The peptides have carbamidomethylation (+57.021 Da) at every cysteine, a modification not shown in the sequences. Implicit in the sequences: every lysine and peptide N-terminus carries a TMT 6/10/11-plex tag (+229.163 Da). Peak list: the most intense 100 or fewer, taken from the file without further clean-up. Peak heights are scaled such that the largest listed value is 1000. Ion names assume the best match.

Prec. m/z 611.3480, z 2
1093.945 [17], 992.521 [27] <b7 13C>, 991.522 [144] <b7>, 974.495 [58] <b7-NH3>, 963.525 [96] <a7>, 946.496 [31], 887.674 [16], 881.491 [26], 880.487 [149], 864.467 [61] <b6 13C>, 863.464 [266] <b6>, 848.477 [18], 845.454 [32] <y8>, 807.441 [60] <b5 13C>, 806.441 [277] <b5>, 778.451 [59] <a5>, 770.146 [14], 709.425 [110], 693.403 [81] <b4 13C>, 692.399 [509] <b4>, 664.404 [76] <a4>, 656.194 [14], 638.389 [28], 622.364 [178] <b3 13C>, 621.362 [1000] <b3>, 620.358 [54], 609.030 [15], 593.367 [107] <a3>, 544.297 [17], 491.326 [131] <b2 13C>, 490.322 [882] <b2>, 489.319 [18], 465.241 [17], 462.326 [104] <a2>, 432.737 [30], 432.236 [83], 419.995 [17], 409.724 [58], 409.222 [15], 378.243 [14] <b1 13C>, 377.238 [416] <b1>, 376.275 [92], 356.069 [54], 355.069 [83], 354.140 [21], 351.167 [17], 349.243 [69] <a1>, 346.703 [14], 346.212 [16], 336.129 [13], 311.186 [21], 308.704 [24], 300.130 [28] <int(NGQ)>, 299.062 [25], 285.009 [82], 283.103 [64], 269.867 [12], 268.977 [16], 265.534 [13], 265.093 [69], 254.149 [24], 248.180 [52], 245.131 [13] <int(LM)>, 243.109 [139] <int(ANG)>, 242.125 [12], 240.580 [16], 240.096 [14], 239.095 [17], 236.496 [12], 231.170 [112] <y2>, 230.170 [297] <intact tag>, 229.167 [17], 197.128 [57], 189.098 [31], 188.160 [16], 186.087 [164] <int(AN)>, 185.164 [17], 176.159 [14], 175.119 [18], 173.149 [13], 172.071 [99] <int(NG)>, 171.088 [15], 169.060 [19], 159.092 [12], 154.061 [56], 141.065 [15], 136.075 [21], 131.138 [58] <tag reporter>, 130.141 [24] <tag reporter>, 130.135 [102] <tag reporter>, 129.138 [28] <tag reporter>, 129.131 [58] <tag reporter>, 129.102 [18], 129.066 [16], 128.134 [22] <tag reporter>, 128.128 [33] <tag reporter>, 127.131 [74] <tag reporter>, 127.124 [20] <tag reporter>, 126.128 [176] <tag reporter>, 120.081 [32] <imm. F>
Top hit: FLMANGQLV
Reliability: very strong, 99%
Competing matches: none found
Modified residues: only the fixed ones; Precursor mass error: +2.0 ppm; Bond coverage: 7 of 8; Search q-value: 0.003; Precursor neutral mass: 1220.681 Da; Termini: one end was not made by the enzyme; Order not fixed by the main ion series: L8-V9

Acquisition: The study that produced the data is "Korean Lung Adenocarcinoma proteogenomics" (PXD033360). In terms of species, the sample is from Homo sapiens. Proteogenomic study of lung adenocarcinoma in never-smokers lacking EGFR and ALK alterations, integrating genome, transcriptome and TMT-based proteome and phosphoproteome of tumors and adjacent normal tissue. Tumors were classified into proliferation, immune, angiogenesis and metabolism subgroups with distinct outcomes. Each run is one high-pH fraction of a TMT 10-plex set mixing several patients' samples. The sample: material: lung tissue; clinical group: never-smoker lung adenocarcinoma without EGFR or ALK alteration; extract: tryptic peptides, high-pH reversed-phase fraction, global proteome; fraction: 24. Peptides were generated by digestion with trypsin. MS instrument: Q Exactive | fragmentation: HCD.